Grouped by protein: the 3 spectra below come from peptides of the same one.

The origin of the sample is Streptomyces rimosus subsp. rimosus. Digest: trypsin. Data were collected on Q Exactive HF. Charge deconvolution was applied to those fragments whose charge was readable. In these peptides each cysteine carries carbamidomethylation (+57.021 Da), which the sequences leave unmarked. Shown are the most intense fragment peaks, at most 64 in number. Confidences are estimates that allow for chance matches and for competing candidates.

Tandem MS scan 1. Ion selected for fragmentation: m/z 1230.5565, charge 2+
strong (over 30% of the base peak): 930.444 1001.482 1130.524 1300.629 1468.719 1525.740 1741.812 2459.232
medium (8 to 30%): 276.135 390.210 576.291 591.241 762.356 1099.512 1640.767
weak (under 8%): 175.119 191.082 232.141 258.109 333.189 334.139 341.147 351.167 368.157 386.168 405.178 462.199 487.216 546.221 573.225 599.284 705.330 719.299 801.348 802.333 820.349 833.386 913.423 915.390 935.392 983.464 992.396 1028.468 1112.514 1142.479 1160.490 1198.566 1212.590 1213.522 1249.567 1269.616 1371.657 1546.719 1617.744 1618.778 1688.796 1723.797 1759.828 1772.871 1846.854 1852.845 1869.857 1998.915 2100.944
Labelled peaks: 930.444 -> y9, 1525.740 -> y16, 1130.524 -> y11, 1001.482 -> y10, 1468.719 -> y15, 1741.812 -> y18, 1300.629 -> y13, 1640.767 -> y17, 576.291 -> y5, 390.210 -> y4, 591.241 -> b5, 762.356 -> y7, 276.135 -> internal-FQ, 462.199 -> b4, 1112.514 -> y11-H2O, 258.109 -> internal-QE, 1998.915 -> y20, 833.386 -> y8, 175.119 -> y1, 719.299 -> b6, 232.141 -> y2, 802.333 -> b7-H2O, 1852.845 -> y19-NH3, 405.178 -> internal-FQE, 820.349 -> b7, 1371.657 -> y14, 334.139 -> b3, 1142.479 -> b11-H2O, 705.330 -> y6, 1160.490 -> b11, 983.464 -> y10-H2O, 913.423 -> y9-NH3, 487.216 -> internal-QEQT, 1213.522 -> b12-H2O, 341.147 -> internal-DGPA, 368.157 -> internal-QEQ-H2O, 386.168 -> internal-QEQ, 1723.797 -> y18-H2O, 573.225 -> b5-H2O, 333.189 -> y3, 992.396 -> b9
Match: ADFQEQTDGPAAVEAPAGEWGTGR
Assignment confidence: 99%

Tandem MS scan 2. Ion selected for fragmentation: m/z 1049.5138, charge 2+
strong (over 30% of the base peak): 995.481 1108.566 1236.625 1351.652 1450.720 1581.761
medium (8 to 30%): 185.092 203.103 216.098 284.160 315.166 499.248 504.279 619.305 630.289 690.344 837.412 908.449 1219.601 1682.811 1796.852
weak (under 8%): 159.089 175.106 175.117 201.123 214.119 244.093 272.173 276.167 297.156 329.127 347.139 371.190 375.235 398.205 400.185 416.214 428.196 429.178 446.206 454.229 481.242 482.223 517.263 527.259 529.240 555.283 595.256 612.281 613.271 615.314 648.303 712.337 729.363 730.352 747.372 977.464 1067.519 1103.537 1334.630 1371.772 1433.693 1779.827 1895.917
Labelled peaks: 1351.652 -> y12, 995.481 -> y9, 1450.720 -> y13, 1581.761 -> y14, 1108.566 -> y10, 1236.625 -> y11, 837.412 -> y7, 908.449 -> y8, 504.279 -> y4, 1682.811 -> y15, 690.344 -> y6, 1796.852 -> y16, 630.289 -> b6-H2O, 1219.601 -> y11-NH3, 499.248 -> b5-H2O, 284.160 -> b3-H2O, 619.305 -> y5, 216.098 -> internal-NT, 185.092 -> b2-H2O, 203.103 -> b2, 315.166 -> internal-TVN, 517.263 -> b5, 175.117 -> y1, 416.214 -> b4, 446.206 -> internal-VNTM, 375.235 -> y3, 276.167 -> y2, 1334.630 -> y12-NH3, 347.139 -> internal-NTM, 1779.827 -> y16-NH3, 648.303 -> b6, 214.119 -> internal-VN, 730.352 -> b7-NH3, 1433.693 -> y13-NH3, 297.156 -> internal-TVN-H2O, 398.205 -> b4-H2O, 729.363 -> b7-H2O, 201.123 -> internal-TV, 1895.917 -> y17, 329.127 -> internal-NTM-H2O, 747.372 -> b7, 175.106 -> a2, 977.464 -> y9-H2O, 244.093 -> internal-DQ, 1103.537 -> b10
Match: TTVNTMVDQLSAFADEVTR
Assignment confidence: 99%

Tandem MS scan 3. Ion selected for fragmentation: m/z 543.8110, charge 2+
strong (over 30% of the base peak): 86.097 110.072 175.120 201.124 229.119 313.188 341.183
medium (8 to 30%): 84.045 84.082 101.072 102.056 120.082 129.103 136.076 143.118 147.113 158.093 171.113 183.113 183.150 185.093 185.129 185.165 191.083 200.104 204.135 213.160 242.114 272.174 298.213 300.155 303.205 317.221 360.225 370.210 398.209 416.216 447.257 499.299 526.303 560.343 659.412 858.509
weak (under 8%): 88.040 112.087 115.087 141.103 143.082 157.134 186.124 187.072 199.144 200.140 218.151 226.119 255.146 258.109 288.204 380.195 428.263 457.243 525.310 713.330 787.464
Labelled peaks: 86.097 -> immonium L/I, 201.124 -> a2, 313.188 -> internal-IAQ, 229.119 -> b2, 129.103 -> y1-H2O, 659.412 -> y7, 560.343 -> y6, 858.509 -> y9, 147.113 -> y1, 101.072 -> immonium Q, 84.082 -> immonium K-NH3, 300.155 -> b3, 84.045 -> immonium Q-NH3, 370.210 -> internal-AQVA, 317.221 -> y3, 200.140 -> y2-H2O, 218.151 -> y2, 88.040 -> a1, 787.464 -> y8
Match: DIAQVATAVAK
Assignment confidence: 99%

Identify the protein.
histidine kinase (barA1, A0ABY3YRU7).

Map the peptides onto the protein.
DIAQVATAVAK (122-132), TTVNTMVDQLSAFADEVTR (244-262), ADFQEQTDGPAAVEAPAGEWGTGR (1110-1133).

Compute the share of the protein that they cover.
The covered part amounts to 54 of 1430 residues (4%).